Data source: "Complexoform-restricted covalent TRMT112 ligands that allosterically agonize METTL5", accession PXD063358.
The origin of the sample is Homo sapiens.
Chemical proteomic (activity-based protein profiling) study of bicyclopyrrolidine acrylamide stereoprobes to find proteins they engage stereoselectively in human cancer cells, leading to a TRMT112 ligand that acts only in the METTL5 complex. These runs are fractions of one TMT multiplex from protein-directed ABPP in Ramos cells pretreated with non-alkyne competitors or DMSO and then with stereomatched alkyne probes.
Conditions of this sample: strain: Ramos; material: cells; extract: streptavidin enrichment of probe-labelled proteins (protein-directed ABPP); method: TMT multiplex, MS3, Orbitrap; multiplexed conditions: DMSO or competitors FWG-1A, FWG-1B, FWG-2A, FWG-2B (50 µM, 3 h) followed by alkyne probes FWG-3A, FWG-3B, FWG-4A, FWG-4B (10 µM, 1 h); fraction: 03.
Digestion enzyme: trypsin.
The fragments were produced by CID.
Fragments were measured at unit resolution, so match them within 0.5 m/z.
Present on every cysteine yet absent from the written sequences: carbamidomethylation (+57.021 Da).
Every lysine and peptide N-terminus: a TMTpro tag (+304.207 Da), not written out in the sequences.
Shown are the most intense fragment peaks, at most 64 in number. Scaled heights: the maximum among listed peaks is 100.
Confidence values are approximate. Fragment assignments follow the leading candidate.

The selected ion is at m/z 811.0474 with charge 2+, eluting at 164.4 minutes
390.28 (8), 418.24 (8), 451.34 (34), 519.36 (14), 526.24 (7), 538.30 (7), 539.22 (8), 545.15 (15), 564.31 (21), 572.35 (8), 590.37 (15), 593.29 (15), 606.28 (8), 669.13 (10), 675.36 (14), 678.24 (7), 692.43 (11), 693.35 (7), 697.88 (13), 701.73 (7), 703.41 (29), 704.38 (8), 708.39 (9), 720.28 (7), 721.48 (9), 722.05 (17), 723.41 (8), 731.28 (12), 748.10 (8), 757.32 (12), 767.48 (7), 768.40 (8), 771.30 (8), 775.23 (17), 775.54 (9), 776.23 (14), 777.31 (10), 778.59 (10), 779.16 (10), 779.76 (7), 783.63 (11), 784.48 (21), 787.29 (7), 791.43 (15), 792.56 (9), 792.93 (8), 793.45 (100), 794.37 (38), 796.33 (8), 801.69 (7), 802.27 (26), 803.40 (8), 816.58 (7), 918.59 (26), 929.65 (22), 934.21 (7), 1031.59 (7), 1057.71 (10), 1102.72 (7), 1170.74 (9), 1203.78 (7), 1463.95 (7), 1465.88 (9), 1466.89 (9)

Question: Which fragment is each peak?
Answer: 451.34: y1, 703.41: b4, 918.59: y5, 802.27: precursor-H2O++, 929.65: b6, 564.31: y2, 590.37: b3, 675.36: y3-NH3 or a4, 519.36: b2, 692.43: y3, 1057.71: b7, 1170.74: b8, 418.24: b1, 572.35: b3-H2O, 390.28: a1, 704.38: b4 M+1, 1031.59: y6, 1203.78: y8, 816.58: b5, 1102.72: y7

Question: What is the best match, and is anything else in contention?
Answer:
1. LTAILLQIK	99%